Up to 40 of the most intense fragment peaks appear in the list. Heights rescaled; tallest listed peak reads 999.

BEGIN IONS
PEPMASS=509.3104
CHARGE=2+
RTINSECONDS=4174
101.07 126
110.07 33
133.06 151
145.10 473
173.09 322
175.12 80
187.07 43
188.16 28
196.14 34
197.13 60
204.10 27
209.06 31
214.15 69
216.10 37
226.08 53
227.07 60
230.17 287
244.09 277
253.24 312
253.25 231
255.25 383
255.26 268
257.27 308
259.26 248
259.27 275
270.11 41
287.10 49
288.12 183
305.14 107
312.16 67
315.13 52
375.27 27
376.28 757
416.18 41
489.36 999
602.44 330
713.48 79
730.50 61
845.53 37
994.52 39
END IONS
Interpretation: TADQIIK(tmt), probability 0.99
Mods: a TMT 6/10/11-plex tag on K7
Elemental formula: C42[13C]4H81N10[15N]O14
Calculated mass: 1016.6069 Da
Error: -0.6 ppm
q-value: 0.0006
Precursor neutral mass: 1016.606 Da
Assigned peaks:
101.07  Imm-Q
145.10  a2+
173.09  b2+
187.07  AD internal
216.10  DQ-CO internal
230.17  cleaved tag
244.09  DQ internal
270.11  b3-H2O+
288.12  b3+
315.13  ADQ internal
376.28  y1+
416.18  b4+
489.36  y2+
602.44  y3+
713.48  y4-NH3+
730.50  y4+
845.53  y5+

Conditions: This sample is of Mytilus galloprovincialis origin. Conditions of this sample: material: oocytes; multiplexed conditions: seawater control, DMSO 1.5 M, ethylene glycol 1.5 M, each cryoprotectant with flash freezing or monitored slow freezing; fraction: 1. Digestion of the proteins employed trypsin. Instrument used: LTQ Orbitrap Elite.